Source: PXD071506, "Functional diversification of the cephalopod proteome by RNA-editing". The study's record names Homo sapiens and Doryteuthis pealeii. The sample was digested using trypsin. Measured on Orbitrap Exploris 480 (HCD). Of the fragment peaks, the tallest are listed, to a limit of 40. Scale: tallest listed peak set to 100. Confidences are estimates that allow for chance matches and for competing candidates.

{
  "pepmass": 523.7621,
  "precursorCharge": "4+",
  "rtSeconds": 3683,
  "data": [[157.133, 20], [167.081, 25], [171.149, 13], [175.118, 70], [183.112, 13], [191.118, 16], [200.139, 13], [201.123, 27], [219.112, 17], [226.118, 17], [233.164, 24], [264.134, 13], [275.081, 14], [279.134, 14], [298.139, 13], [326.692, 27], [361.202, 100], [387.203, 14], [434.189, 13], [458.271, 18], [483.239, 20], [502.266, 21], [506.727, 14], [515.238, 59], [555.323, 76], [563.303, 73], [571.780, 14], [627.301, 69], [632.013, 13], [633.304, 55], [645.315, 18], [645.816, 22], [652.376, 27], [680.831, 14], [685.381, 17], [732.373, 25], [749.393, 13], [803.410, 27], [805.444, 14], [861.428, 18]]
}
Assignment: KFEPMVAFIC[+57.0215]NKPAM[+15.9949]HR (prob. 98%)
PTMs: carbamidomethylation on C10 and oxidation on M15 | Cleavages seen: 8 of 16 | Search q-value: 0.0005 | Observed mass: 2091.019 Da | Residues whose order the peaks leave open: K1-P4, C10-K12, P13-H16
Fragment ions: 175.118 -> y1 +R, 627.301 -> y5, 515.238 -> y8 2+ +C[+57.0215]NK, 571.780 -> y9 2+ +I, 645.315 -> y10 2+ +F, 680.831 -> y11 2+ +A, 502.266 -> b4, 633.304 -> b5 +M, 732.373 -> b6 +V, 803.410 -> b7 +A, 563.303 -> y5-CH4SO, 805.444 -> y7-CH4SO, 483.239 -> y8-CH4SO 2+, 506.727 -> y8-NH3 2+, 387.203 -> b3-H2O, 645.816 -> y10 2+ 13C